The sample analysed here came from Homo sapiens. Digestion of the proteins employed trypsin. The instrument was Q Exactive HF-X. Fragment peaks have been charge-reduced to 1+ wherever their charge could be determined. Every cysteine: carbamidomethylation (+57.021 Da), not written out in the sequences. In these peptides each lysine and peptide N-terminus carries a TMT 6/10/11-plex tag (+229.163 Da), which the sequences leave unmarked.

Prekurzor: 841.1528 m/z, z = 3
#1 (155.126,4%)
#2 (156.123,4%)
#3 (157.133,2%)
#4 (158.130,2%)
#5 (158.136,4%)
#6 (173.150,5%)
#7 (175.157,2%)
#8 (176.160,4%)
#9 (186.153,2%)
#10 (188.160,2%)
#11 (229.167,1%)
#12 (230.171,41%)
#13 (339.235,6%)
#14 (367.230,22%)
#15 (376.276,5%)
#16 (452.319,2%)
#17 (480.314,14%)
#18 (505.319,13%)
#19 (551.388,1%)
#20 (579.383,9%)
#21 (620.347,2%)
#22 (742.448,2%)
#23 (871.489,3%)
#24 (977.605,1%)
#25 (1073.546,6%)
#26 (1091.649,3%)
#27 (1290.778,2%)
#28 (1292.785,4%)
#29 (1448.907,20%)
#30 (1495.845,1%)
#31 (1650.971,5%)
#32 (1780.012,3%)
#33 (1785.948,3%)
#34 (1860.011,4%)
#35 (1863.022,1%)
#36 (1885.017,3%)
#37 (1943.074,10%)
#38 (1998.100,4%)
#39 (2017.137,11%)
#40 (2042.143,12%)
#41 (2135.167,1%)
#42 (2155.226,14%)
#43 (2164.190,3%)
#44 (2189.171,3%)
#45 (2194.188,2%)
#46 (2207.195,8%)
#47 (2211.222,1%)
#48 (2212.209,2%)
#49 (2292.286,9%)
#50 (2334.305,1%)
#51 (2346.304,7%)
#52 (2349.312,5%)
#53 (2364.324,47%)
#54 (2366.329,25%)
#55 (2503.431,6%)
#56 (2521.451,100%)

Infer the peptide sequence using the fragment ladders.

Given a precursor m/z of 841.1528 and a charge of 3+, the neutral mass equals 2520.437 Da.

y ladder, starting at 19.018 for water plus a proton, read from the C-terminus:
y1 376.276: +357.258 = K(+229.16)
y2 505.319: +129.043 = E
y3 620.347: +115.028 = D
y4 977.605: +357.258 = K(+229.16)
y5 1091.649: +114.044 = N
y6 1448.907: +357.258 = K(+229.16)
y8 1650.971: +202.064 = possibly A + M, or D + S (order not shown)
y9 1780.012: +129.041 = E
y10 1943.074: +163.062 = Y
y11 2042.143: +99.069 = V
y12 2155.226: +113.083 = L/I
Delta mass, final y ion to intact peptide (MH+): 366.22 = H with the terminal +229.16

b ladder, starting at 1.007 for a proton, read from the N-terminus:
b1 367.230: +366.223 = H with the terminal +229.16
b2 480.314: +113.084 = L/I
b3 579.383: +99.069 = V
b4 742.448: +163.065 = Y
b5 871.489: +129.041 = E
b7 1073.546: +202.057 = possibly D + S (order not shown)
b 2017.137: +943.591 = an unresolved gap
From: last b ion; to: whole peptide (MH+ - H2O); difference: 486.30 = possibly E + K(+229.16) (order not shown)

Together the steps give HLVYE(202.057 Da)KNKDEK, with each open stretch written as its mass. L stands for leucine or isoleucine, which have the same mass.

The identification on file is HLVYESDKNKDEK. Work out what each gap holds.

202.057 Da is SD, whose residues add up to 202.059.
Calculated mass 2520.436 Da; observed 2520.437 Da.

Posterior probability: 99%
Fragment annotation: [(2521.451, "p"), (230.171, "cleaved tag"), (367.230, "b1"), (1448.907, "y6"), (2155.226, "y12"), (480.314, "b2"), (505.319, "y2"), (2042.143, "y11"), (2017.137, "b11"), (1943.074, "y10"), (579.383, "b3"), (1073.546, "b7"), (339.235, "a1"), (376.276, "y1"), (1650.971, "y8"), (871.489, "b5"), (1780.012, "y9"), (1091.649, "y5"), (742.448, "b4"), (620.347, "y3"), (452.319, "a2"), (977.605, "y4"), (551.388, "a3")]